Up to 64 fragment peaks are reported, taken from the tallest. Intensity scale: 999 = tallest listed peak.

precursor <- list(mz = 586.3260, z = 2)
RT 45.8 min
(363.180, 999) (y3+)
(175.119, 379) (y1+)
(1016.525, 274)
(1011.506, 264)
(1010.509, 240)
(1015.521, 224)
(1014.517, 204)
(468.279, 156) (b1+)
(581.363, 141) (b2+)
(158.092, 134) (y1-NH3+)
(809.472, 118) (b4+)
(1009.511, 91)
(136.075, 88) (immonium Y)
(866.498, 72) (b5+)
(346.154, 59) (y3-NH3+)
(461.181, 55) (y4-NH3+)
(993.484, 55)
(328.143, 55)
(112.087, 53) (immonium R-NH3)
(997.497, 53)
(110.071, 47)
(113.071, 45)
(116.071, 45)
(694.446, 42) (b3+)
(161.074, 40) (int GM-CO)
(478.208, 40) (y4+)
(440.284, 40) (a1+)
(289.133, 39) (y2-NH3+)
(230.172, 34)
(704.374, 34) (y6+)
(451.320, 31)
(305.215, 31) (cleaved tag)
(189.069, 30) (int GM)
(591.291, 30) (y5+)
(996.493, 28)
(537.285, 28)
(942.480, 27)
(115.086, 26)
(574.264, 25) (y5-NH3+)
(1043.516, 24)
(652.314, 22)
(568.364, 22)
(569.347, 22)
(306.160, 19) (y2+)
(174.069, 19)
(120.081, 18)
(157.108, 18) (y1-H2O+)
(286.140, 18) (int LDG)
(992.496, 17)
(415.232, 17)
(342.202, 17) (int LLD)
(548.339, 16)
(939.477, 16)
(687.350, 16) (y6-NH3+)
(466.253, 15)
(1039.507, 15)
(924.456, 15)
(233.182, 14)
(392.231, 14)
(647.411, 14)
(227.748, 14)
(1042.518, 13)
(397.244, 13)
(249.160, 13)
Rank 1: [+304.2071]-YLLDGMR
Confidence in the match: near certain
Modifications: a TMTpro tag on the N-terminus; Calculated monoisotopic mass: 1170.6392 Da; Precursor mass error: -1.5 ppm; Bond coverage: 6 of 6; Protein match: Ubiquitin carboxyl-terminal hydrolase 16 (USP16, Q9Y5T5); Protein positions: 306-312

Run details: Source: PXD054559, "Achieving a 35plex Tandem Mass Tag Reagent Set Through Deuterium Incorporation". Source species: Homo sapiens. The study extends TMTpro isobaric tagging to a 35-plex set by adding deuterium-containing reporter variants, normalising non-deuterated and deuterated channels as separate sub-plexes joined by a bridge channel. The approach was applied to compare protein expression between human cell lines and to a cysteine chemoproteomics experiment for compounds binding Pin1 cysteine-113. Sample details: material: cells. The proteins were cleaved with trypsin. Peptides were fragmented with HCD.